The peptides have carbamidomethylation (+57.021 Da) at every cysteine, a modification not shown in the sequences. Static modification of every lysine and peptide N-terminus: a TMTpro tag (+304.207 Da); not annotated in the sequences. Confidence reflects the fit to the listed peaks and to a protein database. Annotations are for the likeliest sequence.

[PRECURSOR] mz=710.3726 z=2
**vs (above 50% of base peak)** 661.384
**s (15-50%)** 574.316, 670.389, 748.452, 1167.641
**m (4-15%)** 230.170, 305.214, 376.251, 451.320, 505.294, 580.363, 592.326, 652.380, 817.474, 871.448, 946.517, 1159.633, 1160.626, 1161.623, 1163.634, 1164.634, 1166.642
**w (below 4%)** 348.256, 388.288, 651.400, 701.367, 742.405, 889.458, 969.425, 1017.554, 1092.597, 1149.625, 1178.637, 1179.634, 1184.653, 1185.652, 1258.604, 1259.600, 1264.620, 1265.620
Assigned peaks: y1 (451.320), y2 (580.363), y3 (651.400), y4 (748.452), b1 (376.251), b2 (505.294), b6 (969.425), y5-H3PO4 (817.474), y6-H3PO4 (946.517), b3-H3PO4 (574.316), b5-H3PO4 (742.405), b6-H3PO4 (871.448), a1 (348.256), precursor-H3PO4++ (661.384), precursor-H2O++ (701.367), intact tag (305.214)
Putative peptide: AES(+79.97)PAEK 99%
Theoretical neutral mass: 1418.7304 Da
Cleavages seen: 6 of 6
Residues whose order the peaks leave open: none

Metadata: The sample is from Homo sapiens. Sample conditions: run type: fraction series; extract: Fe-NTA phosphopeptide enrichment; fraction: 11. Proteolysis was carried out with trypsin. These are HCD spectra acquired on Orbitrap Ascend.